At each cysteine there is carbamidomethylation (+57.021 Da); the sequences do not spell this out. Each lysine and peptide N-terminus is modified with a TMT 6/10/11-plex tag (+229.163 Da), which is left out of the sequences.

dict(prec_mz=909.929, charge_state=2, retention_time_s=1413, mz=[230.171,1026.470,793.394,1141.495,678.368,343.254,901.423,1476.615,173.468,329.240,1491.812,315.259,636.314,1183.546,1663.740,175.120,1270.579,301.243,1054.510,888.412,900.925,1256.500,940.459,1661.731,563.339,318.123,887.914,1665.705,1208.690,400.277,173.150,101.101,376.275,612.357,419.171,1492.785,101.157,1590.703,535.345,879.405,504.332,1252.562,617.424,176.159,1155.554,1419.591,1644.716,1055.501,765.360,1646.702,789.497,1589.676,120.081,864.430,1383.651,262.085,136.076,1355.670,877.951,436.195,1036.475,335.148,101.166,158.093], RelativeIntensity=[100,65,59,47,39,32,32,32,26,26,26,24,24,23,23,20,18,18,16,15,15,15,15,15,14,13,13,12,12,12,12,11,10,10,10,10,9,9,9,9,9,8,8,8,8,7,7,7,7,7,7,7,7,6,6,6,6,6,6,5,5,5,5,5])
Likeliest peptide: LGYDDFNESLTCR (99%)
PTMs: only the fixed ones
Molecular formula: C75[13C]4H120N19[15N]O27S
Backbone bonds with an ion: 12 of 12
From protein: 1,3-beta-glucan synthase (CHLRE_03g198200v5, A0A2K3DYT3)
Protein positions: 872-884
Protein's organism: Chlamydomonas reinhardtii
Measured neutral mass: 1817.843 Da
Annotation:
imm. F: 120.08
imm. Y: 136.08
y1-NH3: 158.09
y1: 175.12
intact tag: 230.17
internal-TC: 262.09
a1: 315.26
y2-NH3: 318.12
y2: 335.15
b1: 343.25
b2: 400.28
y3-NH3: 419.17
y3: 436.20
a3: 535.35
b3: 563.34
y5: 636.31
b4: 678.37
y6: 765.36
b5: 793.39
y7: 879.41
p-H2O++: 900.93
p-NH3++: 901.42
b6: 940.46
y8: 1026.47
b7-H2O: 1036.48
b7: 1054.51
y9: 1141.50
a8: 1155.55
b8: 1183.55
b9-H2O: 1252.56
y10: 1256.50
b9: 1270.58
a10: 1355.67
b10: 1383.65
y11: 1419.59
y12: 1476.62
b12: 1644.72

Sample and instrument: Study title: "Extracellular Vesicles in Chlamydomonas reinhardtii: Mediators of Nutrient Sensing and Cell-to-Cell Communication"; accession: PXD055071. Material from Chlamydomonas reinhardtii was analysed. Sample conditions: material: extracellular vesicles from culture medium. Digested with trypsin. Note that the data were acquired on Orbitrap Fusion with HCD fragmentation.